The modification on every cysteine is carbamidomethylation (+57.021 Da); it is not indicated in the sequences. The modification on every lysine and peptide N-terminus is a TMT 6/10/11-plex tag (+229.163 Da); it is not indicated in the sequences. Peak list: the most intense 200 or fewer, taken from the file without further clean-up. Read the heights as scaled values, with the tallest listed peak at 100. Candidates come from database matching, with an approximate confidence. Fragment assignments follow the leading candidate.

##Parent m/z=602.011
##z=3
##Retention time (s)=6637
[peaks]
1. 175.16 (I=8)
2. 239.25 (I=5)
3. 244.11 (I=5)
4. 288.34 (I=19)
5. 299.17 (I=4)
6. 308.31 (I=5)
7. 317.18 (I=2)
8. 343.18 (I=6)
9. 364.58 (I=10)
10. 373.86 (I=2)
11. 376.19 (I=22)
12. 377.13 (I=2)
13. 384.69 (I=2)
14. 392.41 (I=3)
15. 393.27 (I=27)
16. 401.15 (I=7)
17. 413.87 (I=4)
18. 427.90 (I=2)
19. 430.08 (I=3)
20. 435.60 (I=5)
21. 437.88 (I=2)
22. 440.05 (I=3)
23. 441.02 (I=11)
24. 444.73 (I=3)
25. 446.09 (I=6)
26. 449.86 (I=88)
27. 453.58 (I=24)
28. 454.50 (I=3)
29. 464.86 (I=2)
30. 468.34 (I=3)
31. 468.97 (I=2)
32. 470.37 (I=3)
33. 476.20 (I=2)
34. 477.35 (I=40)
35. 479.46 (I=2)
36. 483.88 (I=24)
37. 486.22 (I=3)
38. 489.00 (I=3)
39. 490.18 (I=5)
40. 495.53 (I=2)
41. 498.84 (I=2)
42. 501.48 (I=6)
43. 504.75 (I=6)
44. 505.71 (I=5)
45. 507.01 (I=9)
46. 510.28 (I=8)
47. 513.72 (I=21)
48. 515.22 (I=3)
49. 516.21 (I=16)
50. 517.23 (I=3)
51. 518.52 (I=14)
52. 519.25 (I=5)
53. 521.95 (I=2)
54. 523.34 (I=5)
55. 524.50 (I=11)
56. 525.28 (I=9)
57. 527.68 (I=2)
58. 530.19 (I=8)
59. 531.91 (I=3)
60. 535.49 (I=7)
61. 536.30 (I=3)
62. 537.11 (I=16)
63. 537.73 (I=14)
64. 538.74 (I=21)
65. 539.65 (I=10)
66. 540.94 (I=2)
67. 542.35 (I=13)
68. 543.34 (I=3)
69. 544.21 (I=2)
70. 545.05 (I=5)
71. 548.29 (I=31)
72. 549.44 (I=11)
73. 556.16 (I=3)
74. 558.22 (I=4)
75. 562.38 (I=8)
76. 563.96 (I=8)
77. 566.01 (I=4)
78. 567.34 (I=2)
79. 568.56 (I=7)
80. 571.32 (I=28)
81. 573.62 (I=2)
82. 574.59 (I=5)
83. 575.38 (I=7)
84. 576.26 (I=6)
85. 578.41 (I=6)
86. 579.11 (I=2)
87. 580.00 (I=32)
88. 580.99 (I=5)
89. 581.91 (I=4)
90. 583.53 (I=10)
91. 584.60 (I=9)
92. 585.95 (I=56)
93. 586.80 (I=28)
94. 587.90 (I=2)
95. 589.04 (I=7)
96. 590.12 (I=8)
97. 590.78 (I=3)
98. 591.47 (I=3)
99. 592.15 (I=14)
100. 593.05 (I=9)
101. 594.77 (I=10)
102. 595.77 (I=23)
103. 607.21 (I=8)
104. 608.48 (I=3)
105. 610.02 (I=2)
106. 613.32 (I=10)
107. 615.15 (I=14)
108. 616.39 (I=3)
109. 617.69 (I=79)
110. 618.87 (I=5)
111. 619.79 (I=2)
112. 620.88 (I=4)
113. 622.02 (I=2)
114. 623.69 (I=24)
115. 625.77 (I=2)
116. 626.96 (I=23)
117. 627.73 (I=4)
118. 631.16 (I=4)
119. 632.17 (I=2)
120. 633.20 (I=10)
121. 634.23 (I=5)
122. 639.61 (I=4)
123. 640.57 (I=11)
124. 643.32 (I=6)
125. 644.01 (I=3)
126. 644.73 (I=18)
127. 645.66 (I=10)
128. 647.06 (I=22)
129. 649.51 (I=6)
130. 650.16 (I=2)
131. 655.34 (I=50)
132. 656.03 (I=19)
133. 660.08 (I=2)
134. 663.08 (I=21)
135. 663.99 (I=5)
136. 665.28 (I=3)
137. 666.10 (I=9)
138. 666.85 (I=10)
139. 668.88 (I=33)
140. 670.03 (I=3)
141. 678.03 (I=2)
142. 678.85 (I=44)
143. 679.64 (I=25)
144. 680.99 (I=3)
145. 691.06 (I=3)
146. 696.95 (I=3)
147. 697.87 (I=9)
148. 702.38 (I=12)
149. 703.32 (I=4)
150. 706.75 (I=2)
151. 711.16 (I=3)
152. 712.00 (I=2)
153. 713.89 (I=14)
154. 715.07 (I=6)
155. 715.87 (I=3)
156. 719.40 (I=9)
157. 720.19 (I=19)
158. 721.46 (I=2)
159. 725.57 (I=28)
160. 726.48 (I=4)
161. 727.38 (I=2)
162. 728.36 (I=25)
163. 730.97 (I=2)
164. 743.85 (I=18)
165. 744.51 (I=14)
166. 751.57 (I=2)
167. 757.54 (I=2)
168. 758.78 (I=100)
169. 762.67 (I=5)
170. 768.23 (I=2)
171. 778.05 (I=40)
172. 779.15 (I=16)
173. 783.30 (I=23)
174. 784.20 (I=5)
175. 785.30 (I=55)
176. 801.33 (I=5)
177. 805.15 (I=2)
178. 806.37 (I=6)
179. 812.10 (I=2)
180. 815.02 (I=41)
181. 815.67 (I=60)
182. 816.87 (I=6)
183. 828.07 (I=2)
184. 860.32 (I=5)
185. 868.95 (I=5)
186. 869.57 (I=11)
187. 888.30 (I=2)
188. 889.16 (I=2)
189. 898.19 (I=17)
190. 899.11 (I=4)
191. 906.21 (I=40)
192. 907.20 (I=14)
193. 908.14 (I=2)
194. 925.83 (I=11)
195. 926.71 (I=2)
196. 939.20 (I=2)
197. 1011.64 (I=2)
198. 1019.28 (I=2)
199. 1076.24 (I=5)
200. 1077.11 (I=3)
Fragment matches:
b1 343.18
y3 401.15
b2 430.08
b7^2+ 449.86
y7^2+ 453.58
b8^2+ 513.72
y4 516.21
y4 13C 517.23
y9^2+ 538.74
b3 558.22
b9^2+ 571.32
b4 615.15
y11^2+ 623.69
b10^2+ 644.73
y5 663.08
y5 13C 663.99
b11^2+ 702.38
b5 728.36
b12^2+ 758.78
y6 778.05
y6 13C 779.15
b6 785.30
b13^2+ 815.67
y7 906.21
y7 13C 907.20
Best hit: ISQGLGLQDFDLIR
Reliability: 99%
Share of listed intensity explained: 31%
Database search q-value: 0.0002
From protein: Protein kinase C zeta type (Prkcz, Q02956)
Species: Mus musculus
Neutral mass: 1803.011 Da

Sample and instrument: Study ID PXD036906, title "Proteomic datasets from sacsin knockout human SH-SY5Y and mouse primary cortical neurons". Origin (species): Mus musculus. Enzyme: trypsin. Frag. method: CID. Fragment m/z values are accurate only to about 0.5.